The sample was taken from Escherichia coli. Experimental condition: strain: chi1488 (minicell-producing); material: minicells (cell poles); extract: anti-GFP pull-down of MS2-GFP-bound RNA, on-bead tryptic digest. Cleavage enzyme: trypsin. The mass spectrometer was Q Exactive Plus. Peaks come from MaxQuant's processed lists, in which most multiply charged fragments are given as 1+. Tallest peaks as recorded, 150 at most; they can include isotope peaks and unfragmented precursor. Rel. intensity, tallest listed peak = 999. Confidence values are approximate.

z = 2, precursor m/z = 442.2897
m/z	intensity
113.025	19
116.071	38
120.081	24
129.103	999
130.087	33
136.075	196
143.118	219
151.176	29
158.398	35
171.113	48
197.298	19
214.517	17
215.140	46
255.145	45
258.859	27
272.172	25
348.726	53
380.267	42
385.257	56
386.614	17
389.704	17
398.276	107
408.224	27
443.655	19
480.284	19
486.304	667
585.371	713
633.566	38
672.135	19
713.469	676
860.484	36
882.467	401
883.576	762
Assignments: 272.17 y2, 385.26 y3, 486.30 y4, 585.37 y5, 713.47 y6, 171.11 b2, 398.28 b4, 255.15 y2-NH3, 348.73 y6-NH3++, 380.27 b4-H2O, 143.12 a2, 883.58 precursor, 215.14 int(TL)
Matches: {"GLKVTLPR": "very strong, 99%"}
Modified residues: none
Elemental formula: C40H74N12O10
Theoretical neutral mass: 882.5651 Da
Precursor error: -0.3 ppm
Intensity explained: 63%
Bonds covered: 5 of 7
Protein: Ferric uptake regulation protein (fur, P0A9B1)
Residues: 12-19
Protein's organism: Escherichia coli
Residues whose order the peaks leave open: G1-L2, P7-R8